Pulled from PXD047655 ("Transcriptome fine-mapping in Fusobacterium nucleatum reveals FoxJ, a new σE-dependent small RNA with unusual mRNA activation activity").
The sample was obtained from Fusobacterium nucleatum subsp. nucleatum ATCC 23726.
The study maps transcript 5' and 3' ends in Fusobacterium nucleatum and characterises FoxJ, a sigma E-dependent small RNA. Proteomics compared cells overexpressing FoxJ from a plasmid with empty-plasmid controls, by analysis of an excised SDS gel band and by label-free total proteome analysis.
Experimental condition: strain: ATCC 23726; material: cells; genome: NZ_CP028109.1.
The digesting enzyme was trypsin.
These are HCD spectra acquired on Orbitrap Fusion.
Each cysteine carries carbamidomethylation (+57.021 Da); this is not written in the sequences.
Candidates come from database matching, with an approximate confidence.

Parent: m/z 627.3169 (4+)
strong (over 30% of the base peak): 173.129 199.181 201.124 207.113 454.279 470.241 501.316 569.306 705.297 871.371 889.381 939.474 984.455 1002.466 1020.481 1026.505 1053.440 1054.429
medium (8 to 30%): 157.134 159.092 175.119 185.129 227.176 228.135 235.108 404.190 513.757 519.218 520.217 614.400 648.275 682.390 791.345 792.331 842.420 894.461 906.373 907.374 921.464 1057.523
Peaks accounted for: 454.279 -> y4 | 569.306 -> y5 +N(+0.98) | 682.390 -> y6 +I | 228.135 -> y6+++ | 842.420 -> y7 +C | 939.474 -> y8 +P | 470.241 -> y8++ | 1026.505 -> y9 +S | 513.757 -> y9++ | 1020.481 -> b10 | 520.217 -> b5-H2O | 648.275 -> b6-H2O | 705.297 -> b7-H2O | 889.381 -> b9-H2O | 1002.466 -> b10-H2O | 157.134 -> int IA-CO | 173.129 -> int SI-CO | 185.129 -> int IA | 199.181 -> int II-CO | 201.124 -> int SI | 207.113 -> int AY-CO | 227.176 -> int II | 235.108 -> int AY
Rank 1: EAEAHQGPSIIIAYSPCIN(+0.98)HGIK
Est. probability: 90%
Molecular formula: C110H172N30O35S; Intensity explained: 66%; Bonds covered: 7 of 22; Order not fixed by the main ion series: E1-I10, I11-Y14, H20-K23